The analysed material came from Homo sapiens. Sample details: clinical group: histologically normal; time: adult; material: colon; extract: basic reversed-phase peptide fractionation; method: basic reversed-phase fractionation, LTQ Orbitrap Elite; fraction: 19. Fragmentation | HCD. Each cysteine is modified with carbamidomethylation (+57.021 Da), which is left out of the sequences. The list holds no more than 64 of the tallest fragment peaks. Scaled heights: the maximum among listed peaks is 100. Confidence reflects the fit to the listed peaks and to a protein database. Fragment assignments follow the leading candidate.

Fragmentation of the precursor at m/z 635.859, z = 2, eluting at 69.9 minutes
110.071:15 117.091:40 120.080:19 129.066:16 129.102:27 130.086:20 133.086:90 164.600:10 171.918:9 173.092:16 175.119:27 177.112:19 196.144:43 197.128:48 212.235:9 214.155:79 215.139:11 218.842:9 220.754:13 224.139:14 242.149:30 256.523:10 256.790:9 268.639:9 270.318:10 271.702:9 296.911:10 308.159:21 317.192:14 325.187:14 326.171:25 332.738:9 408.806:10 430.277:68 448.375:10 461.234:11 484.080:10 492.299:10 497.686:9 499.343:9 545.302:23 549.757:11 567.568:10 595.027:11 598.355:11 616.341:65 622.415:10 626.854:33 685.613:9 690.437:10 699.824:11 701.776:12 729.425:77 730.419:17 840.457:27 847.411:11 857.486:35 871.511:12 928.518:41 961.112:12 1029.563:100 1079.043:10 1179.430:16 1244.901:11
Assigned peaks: 175.12 is y1 | 317.19 is y3 | 430.28 is y4 | 545.30 is y5 | 616.34 is y6 | 729.43 is y7 | 857.49 is y8 | 928.52 is y9 | 1029.56 is y10 | 242.15 is b2 | 840.46 is y8-NH3 | 224.14 is b2-H2O | 325.19 is b3-H2O | 326.17 is b3-NH3 | 214.16 is a2 | 626.85 is precursor-H2O(2+) | 173.09 is int(TA) | 197.13 is int(LT-H2O) | 215.14 is int(LT)
Suggested sequence: QLTAQLADLAAR, probability 99%
Modified residues: none
Explained intensity: 52%
Bond coverage: 9 of 11
Protein: Vinculin (VCL, P18206)
Measured neutral mass: 1269.703 Da
Residues the ladder does not order: Q1-L2